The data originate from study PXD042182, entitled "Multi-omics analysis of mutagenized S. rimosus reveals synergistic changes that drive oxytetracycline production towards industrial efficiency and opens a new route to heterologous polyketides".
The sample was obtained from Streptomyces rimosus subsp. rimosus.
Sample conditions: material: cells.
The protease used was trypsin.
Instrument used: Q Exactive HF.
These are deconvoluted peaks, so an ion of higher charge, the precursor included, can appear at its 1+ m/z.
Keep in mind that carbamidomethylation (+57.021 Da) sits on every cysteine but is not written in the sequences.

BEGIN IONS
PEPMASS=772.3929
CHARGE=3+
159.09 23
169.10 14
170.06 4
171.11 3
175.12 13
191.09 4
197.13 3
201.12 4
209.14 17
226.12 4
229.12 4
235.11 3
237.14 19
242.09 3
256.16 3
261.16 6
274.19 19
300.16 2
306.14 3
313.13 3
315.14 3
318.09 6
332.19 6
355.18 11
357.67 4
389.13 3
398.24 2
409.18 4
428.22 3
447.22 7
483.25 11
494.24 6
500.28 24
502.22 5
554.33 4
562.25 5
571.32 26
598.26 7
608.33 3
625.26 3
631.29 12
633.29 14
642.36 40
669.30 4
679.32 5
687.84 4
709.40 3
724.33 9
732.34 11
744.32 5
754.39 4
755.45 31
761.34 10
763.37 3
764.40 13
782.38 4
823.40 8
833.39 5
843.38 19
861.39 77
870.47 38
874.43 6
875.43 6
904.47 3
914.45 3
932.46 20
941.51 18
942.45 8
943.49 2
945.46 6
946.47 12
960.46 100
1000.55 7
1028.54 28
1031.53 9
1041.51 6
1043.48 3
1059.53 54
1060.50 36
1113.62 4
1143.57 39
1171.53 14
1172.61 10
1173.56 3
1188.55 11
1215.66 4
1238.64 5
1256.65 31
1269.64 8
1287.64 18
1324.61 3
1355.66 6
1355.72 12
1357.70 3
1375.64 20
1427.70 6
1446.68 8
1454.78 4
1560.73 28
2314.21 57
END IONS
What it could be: {"HVAADHTEVVLDSADLAAPEVR": "99%"}
PTMs: none
Precursor error: +0.7 ppm
Matched intensity: 64%
Cleavages seen: 17 of 21
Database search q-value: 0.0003
Species: Streptomyces rimosus
Assigned peaks: 175.12 y1, 274.19 y2, 500.28 y4, 571.32 y5, 642.36 y6, 755.45 y7, 870.47 y8, 941.51 y9, 1028.54 y10, 1143.57 y11, 1256.65 y12, 1355.72 y13, 1454.78 y14, 237.14 b2, 494.24 b5, 631.29 b6, 732.34 b7, 861.39 b8, 960.46 b9, 1059.53 b10, 1172.61 b11, 1287.64 b12, 687.84 b13(2+), 1560.73 b15, 1238.64 y12-H2O, 357.67 b7-H2O(2+), 843.38 b8-H2O, 942.45 b9-H2O, 1041.51 b10-H2O, 1427.70 b14-H2O, 209.14 a2, 833.39 a8, 932.46 a9, 1031.53 a10, 169.10 AP internal, 171.11 VA internal, 201.12 EV-CO internal, 229.12 EV internal, 300.16 ADL internal, 389.13 DSAD internal